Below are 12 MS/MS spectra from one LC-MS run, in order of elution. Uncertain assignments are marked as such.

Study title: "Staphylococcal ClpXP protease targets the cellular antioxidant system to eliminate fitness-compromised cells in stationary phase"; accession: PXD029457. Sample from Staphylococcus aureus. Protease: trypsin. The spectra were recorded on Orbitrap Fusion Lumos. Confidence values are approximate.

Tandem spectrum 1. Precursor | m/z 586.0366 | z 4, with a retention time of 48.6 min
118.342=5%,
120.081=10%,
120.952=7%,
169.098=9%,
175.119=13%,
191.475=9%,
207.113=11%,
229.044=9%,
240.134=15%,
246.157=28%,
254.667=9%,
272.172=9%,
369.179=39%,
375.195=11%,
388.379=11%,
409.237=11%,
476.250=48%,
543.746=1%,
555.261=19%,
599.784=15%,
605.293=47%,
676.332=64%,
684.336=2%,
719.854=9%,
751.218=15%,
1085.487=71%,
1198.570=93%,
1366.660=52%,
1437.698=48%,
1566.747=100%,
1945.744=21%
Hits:
1. SFQIDHGYHIPAAEVAETEAR, probability 99%
Mods: none
Formula: C103H153N29O34
Calculated mass: 2340.1135 Da
Observed mass: 2340.117 Da
Fragment ions:
120.081 → immonium F
169.098 → int. PA
175.119 → y_1
207.113 → a_2
240.134 → int. PAA
246.157 → y_2
369.179 → int. PAAE
375.195 → y_3
476.250 → b_4
599.784 → b_10++
605.293 → y_5
676.332 → y_6
1085.487 → b_9
1198.570 → b_10
1366.660 → b_12
1437.698 → b_13
1566.747 → b_14

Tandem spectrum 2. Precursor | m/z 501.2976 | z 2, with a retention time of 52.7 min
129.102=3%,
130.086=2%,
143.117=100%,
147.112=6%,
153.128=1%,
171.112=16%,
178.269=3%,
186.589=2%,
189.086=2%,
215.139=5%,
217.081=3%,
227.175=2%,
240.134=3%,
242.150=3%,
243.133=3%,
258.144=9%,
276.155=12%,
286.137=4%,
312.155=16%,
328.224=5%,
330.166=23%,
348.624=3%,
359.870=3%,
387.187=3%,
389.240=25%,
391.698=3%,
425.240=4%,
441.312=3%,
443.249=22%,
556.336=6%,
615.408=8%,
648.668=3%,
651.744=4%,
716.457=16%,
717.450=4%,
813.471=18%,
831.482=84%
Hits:
1. GIDTLIIEK, probability 99%
Mods: none
Formula: C45H80N10O15
Calculated mass: 1000.5805 Da
Observed mass: 1000.581 Da
Fragment ions:
129.102 → y_1-H2O
130.086 → y_1-NH3
143.117 → a_2
147.112 → y_1
171.112 → b_2
189.086 → int. DT-CO
215.139 → int. TL
217.081 → int. DT
227.175 → int. LI
243.133 → int. IE
258.144 → a_3
276.155 → y_2
286.137 → b_3
312.155 → int. IDT-H2O
328.224 → int. TLI
330.166 → int. IDT
387.187 → b_4
389.240 → y_3
443.249 → int. IDTL
615.408 → y_5
716.457 → y_6
813.471 → y_7-H2O
831.482 → y_7

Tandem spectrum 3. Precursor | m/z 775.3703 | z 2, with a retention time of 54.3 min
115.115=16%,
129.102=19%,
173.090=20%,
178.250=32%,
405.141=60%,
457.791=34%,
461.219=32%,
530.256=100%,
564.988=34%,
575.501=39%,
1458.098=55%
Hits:
1. M(ox)EQINIQFPDGNK, probability 60%
2. something unlisted, probability 40%
Observed mass: 1548.726 Da
Fragment ions:
129.102 → y_1-H2O
405.141 → b_3
530.256 → y_5

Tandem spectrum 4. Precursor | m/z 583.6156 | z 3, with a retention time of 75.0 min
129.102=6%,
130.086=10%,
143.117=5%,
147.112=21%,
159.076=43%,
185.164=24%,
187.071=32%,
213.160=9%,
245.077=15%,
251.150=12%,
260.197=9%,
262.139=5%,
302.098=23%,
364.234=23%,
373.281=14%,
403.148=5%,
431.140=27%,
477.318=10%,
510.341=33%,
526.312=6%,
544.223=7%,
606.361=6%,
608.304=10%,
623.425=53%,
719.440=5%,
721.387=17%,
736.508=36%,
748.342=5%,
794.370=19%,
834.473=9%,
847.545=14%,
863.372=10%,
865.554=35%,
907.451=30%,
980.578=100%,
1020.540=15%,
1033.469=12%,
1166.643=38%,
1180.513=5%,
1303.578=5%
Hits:
1. VIGIGEM(ox)GLDYHWDK, probability 90%
Mods: oxidation on M7
Formula: C79H117N19O24S
Calculated mass: 1747.8240 Da
Observed mass: 1747.825 Da
Fragment ions:
129.102 → y_1-H2O
130.086 → y_1-NH3
147.112 → y_1
185.164 → a_2
213.160 → b_2
262.139 → y_2
748.342 → y_5
863.372 → y_6
1033.469 → y_8
1180.513 → y_9
Apparently also in the isolation window: DADEILHLIK [z=2] - b_2 187.071, y_2 260.197, b_3 302.098, y_3 373.281, b_4 431.140, y_4 510.341, b_5 544.223, y_5 623.425, y_6 736.508, b_7 794.370, y_7 865.554, b_8 907.451, y_8 980.578, b_9 1020.540

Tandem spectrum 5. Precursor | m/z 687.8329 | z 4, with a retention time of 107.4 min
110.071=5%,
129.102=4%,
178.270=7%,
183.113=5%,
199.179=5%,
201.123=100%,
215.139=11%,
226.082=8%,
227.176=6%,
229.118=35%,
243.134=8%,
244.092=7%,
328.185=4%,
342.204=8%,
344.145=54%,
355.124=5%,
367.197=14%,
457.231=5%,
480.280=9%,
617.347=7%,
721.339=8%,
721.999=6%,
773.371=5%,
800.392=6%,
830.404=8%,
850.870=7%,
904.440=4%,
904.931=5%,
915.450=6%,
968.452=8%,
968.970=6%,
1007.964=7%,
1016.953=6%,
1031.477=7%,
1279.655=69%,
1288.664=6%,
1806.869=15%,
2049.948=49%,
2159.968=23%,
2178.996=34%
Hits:
1. DLDLLENEFNEHPEWHLHIYGK, probability 99%
Mods: none
Formula: C126H178N32O38
Calculated mass: 2747.2980 Da
Observed mass: 2747.302 Da
Fragment ions:
110.071 → immonium H
129.102 → y_1-H2O
199.179 → int. LL-CO
201.123 → a_2
215.139 → int. LE-CO
226.082 → int. EN-H2O
227.176 → int. LL
229.118 → b_2
243.134 → int. LE
244.092 → int. EN
342.204 → int. LDL
344.145 → b_3
367.197 → y_3
457.231 → b_4
480.280 → y_4
830.404 → y_13++
968.452 → y_15++
1279.655 → y_10
1806.869 → y_14
2049.948 → y_16
2178.996 → y_17

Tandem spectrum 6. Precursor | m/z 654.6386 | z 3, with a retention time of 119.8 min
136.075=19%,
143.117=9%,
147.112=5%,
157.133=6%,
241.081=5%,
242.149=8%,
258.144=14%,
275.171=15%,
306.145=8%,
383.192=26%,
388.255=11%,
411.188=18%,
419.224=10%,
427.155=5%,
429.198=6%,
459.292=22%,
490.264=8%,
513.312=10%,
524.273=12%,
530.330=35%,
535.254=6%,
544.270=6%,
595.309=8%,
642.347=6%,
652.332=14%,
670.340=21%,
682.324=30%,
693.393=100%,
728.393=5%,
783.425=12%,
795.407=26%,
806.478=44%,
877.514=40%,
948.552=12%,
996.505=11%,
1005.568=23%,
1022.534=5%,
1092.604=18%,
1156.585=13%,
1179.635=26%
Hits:
1. M(ox)NTVDAYENLLFDC(cam)LK, probability 90%
Mods: oxidation on M1 and carbamidomethylation on C14
Formula: C85H132N20O29S2
Calculated mass: 1960.8911 Da
Observed mass: 1960.894 Da
Fragment ions:
136.075 → immonium Y
147.112 → y_1
535.254 → y_4
682.324 → y_5
795.407 → y_6
1022.534 → y_8
Apparently also in the isolation window: EEGILAGISSGAAIYAAIQK [z=3] - y_2 275.171, y_3 388.255, b_4 429.198, y_4 459.292, y_5 530.330, b_7 670.340, y_6 693.393, b_8 783.425, y_7 806.478, y_8 877.514, y_9 948.552, y_10 1005.568, y_11 1092.604, b_13 1156.585, y_12 1179.635

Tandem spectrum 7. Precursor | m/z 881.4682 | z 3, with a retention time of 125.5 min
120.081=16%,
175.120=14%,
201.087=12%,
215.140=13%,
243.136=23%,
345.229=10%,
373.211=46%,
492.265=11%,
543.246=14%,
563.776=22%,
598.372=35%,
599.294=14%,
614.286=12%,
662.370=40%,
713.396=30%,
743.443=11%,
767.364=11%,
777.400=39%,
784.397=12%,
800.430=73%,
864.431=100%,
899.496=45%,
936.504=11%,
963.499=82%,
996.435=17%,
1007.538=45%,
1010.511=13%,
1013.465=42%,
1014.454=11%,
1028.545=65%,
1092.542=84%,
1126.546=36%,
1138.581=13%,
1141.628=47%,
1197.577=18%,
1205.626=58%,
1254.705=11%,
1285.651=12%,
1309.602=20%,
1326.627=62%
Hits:
1. SALQHAASVAAMFLTTEAVVASIPEK, probability 60%
2. something unlisted, probability 40%
Observed mass: 2641.383 Da
Fragment ions:
120.081 → immonium F
373.211 → y_3
743.443 → y_7
936.504 → b_10
1007.538 → b_11
1138.581 → b_12
1285.651 → b_13
Apparently also in the isolation window: IENQEGIDNIAEILEVSDGLM(ox)VAR [z=3] - y_1 175.120, b_2 243.136, y_3 345.229, y_4 492.265, b_5 614.286, y_6 662.370, y_7 777.400, b_7 784.397, y_8 864.431, y_9 963.499, b_9 1013.465, y_10 1092.542, b_10 1126.546, y_11 1205.626, b_12 1326.627

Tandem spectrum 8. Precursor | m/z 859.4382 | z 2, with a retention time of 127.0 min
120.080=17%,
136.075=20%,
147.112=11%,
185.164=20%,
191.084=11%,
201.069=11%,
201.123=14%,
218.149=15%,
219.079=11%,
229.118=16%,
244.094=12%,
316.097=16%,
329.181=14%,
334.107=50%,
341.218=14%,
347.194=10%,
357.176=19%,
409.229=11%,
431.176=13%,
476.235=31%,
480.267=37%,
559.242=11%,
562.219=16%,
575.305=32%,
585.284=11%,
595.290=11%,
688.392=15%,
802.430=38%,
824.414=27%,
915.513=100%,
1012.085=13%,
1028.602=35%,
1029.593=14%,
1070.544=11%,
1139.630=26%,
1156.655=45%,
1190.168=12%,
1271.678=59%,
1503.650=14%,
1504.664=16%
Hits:
1. MSDLDQILNLVEEAK, probability 99%
Mods: none
Formula: C73H124N18O27S
Calculated mass: 1716.8604 Da
Observed mass: 1716.862 Da
Fragment ions:
147.112 → y_1
191.084 → a_2
201.069 → b_2-H2O
201.123 → y_2-NH3
218.149 → y_2
219.079 → b_2
229.118 → int. DL
244.094 → int. DQ
316.097 → b_3-H2O
329.181 → y_3-H2O
334.107 → b_3
341.218 → int. ILN
347.194 → y_3
357.176 → int. LDQ
431.176 → int. SDLD
476.235 → y_4
562.219 → b_5
575.305 → y_5
688.392 → y_6
802.430 → y_7
915.513 → y_8
1028.602 → y_9
1139.630 → y_10-NH3
1156.655 → y_10
1271.678 → y_11

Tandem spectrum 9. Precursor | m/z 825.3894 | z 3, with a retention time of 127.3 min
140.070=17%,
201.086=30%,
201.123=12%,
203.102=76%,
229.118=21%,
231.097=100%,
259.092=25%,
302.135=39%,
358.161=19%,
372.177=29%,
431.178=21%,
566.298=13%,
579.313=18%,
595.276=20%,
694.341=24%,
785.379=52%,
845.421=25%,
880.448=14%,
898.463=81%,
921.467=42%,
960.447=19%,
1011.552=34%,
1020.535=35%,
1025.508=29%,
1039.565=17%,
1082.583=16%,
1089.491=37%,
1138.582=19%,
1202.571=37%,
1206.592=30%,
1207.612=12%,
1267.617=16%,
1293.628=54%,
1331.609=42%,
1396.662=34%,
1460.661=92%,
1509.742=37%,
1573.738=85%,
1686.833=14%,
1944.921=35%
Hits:
1. TEAEVEELLEELEDHLTM(ox)AEK, probability 99%
Mods: oxidation on M18
Formula: C104H168N24O43S
Calculated mass: 2473.1418 Da
Observed mass: 2473.146 Da
Fragment ions:
201.086 → int. EA
201.123 → int. EV-CO
203.102 → a_2
229.118 → int. EV
231.097 → b_2
259.092 → int. EE
302.135 → b_3
358.161 → int. EVE
372.177 → int. EEL
431.178 → b_4
595.276 → y_5
845.421 → y_7
960.447 → y_8
1089.491 → y_9
1138.582 → y_10-CH4SO
1202.571 → y_10
1267.617 → y_11-CH4SO
1331.609 → y_11
1396.662 → y_12-CH4SO
1460.661 → y_12
1509.742 → y_13-CH4SO
1573.738 → y_13
1686.833 → y_14
1944.921 → y_16

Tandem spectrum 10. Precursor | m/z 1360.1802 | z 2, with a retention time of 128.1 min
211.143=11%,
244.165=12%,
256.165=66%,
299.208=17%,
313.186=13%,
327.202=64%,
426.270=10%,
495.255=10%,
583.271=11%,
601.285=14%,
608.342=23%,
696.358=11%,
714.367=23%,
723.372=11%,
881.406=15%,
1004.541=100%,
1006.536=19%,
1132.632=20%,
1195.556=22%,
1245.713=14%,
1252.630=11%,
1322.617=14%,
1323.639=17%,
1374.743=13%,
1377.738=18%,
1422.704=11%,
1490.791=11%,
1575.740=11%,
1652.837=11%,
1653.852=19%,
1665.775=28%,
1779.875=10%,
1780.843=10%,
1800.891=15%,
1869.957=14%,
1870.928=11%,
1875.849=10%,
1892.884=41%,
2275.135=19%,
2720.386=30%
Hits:
1. ELETQIINIDEVQAEITNYMQPK, probability 90%
Mods: none
Formula: C118H191N29O42S
Calculated mass: 2718.3422 Da
Observed mass: 2718.346 Da
Fragment ions:
244.165 → y_2
583.271 → b_5-H2O
601.285 → b_5
696.358 → b_6-H2O
714.367 → b_6
881.406 → y_7
1322.617 → y_11
1665.775 → y_14
1875.849 → y_16-NH3
1892.884 → y_16

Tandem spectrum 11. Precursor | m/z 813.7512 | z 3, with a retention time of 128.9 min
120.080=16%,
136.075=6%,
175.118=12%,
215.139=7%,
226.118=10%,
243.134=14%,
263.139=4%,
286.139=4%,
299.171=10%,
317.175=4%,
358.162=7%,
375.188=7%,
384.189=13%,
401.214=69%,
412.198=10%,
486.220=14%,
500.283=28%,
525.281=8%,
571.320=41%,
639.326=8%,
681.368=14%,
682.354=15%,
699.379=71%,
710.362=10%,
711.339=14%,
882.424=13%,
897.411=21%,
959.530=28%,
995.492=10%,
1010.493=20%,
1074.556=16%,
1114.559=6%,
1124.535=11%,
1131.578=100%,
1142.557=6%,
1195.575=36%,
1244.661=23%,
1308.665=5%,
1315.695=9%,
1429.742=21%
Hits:
1. LEDQPQWINALGDFIQAVPER, probability 65%
2. LEDQPQWLNALGDFIQAVPER, probability 35%
Observed mass: 2438.232 Da
Fragment ions, assuming the first:
120.080 → immonium F
175.118 → y_1
215.139 → a_2
226.118 → int. QP
243.134 → b_2
286.139 → int. LGD
299.171 → int. INA
358.162 → b_3
384.189 → y_3-NH3
401.214 → y_3
412.198 → int. PQW
486.220 → b_4
500.283 → y_4
525.281 → int. PQWI
571.320 → y_5
639.326 → int. PQWIN
681.368 → y_6-H2O
682.354 → y_6-NH3
699.379 → y_6
710.362 → int. PQWINA
897.411 → b_7
959.530 → y_8
1010.493 → b_8
1074.556 → y_9
1114.559 → y_10-NH3
1124.535 → b_9
1131.578 → y_10
1195.575 → b_10
1244.661 → y_11
1308.665 → b_11
1315.695 → y_12
1429.742 → y_13

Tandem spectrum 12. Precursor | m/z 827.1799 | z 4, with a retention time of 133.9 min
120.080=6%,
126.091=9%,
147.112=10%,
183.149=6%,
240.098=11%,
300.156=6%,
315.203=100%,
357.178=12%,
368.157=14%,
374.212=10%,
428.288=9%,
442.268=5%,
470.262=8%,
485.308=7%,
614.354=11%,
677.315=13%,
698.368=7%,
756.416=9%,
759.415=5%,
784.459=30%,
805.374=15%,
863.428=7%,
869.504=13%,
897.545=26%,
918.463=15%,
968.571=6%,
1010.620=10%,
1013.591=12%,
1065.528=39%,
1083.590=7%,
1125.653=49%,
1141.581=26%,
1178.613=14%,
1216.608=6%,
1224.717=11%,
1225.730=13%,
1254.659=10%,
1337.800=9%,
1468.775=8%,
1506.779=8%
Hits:
1. IIM(ox)LGSQIDDNVANSIVSQLLFLQAQDSEK, probability 90%
Mods: oxidation on M3
Formula: C143H237N37O50S
Calculated mass: 3304.6861 Da
Observed mass: 3304.690 Da
Fragment ions:
120.080 → immonium F
147.112 → y_1
357.178 → int. QID
374.212 → b_3
442.268 → int. SQLL
677.315 → y_6
759.415 → b_7
805.374 → y_7
918.463 → y_8
1065.528 → y_9
1178.613 → y_10
1216.608 → b_11
1506.779 → y_13